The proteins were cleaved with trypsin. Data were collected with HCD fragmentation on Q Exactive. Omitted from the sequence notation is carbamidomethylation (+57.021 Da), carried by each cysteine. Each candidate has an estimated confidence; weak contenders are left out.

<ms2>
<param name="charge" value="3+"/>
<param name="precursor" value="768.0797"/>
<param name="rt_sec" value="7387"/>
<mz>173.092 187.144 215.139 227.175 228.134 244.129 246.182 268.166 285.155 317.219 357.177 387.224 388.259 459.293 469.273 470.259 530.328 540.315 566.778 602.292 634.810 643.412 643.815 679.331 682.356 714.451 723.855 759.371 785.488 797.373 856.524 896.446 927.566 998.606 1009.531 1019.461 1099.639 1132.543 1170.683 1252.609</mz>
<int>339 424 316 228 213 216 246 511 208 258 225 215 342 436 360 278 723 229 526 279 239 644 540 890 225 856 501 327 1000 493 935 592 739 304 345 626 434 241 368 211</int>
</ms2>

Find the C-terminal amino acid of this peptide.
Lysine, i.e. K.

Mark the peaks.
246.182 y2, 317.219 y3, 388.259 y4, 459.293 y5, 530.328 y6, 643.412 y7, 714.451 y8, 785.488 y9, 856.524 y10, 927.566 y11, 998.606 y12, 1099.639 y13, 1170.683 y14, 215.139 b2, 387.224 b4, 1019.461 b11, 1132.543 b12, 268.166 b3-H2O, 470.259 b5-H2O, 187.144 a2, 173.092 int TA, 228.134 int NI, 244.129 int ATA, 285.155 int GNI

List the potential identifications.
ITATTGSSEGNIATAAAAALAAAAVK
Posterior probability: 99%

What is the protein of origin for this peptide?
SWI/SNF complex subunit SMARCC2 (NEMVEDRAFT_v1g30373, A7RGR1), residues 826 to 851.